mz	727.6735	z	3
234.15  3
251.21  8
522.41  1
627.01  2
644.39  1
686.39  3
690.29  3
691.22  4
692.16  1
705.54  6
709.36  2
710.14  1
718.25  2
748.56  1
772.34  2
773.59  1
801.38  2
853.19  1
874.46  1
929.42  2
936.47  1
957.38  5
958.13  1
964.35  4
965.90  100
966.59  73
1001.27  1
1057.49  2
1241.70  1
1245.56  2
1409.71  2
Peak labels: y5 (686.39) | y6 (801.38) | y7 (929.42) | y8 (1057.49) | y10 (1241.70) | y12 (1409.71) | y12 2+ (705.54) | y17 2+ (965.90) | y18 3+ (690.29) | b2 (251.21) | b12 2+ (627.01) | b13 2+ (691.22) | b2-NH3 (234.15)
Rank 1: IHPEASHPAAIQQDSC[Carbamidomethyl]EER[Label:13C(6)] (99%)
PTMs: carbamidomethylation on C16 and a heavy SILAC label on R19
Chemical formula: C83[13C]6H139N29O33S
Monoisotopic mass: 2180.0012 Da
Precursor mass error: -1.2 ppm
Protein match: Protein Niban 1 (Niban1, Q3UW53)
Organism: Mus musculus
Order taken from the database: P3-H7, P8-A9, A10-I11, S15-R19

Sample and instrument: Sample: Mus musculus. The study asks which proteins are induced by TGFβ in the mouse pituitary cell line TtT/GF, which has folliculostellate and pericyte-like properties. SILAC was used: vehicle-treated cells in light medium were mixed with heavy-labelled cells treated with TGFβ or with the TGFβ receptor I inhibitor SB431542, in three experiments, with fractionated samples measured twice. Sample details: strain: TtT/GF; material: cultured cells; silac mix: vehicle (light) and SB431542 TGFβ receptor I inhibitor (heavy); fraction: fraction 6. Proteins were proteolysed with trypsin. Instrument | LTQ Orbitrap. Fragment tolerance: 0.5 m/z.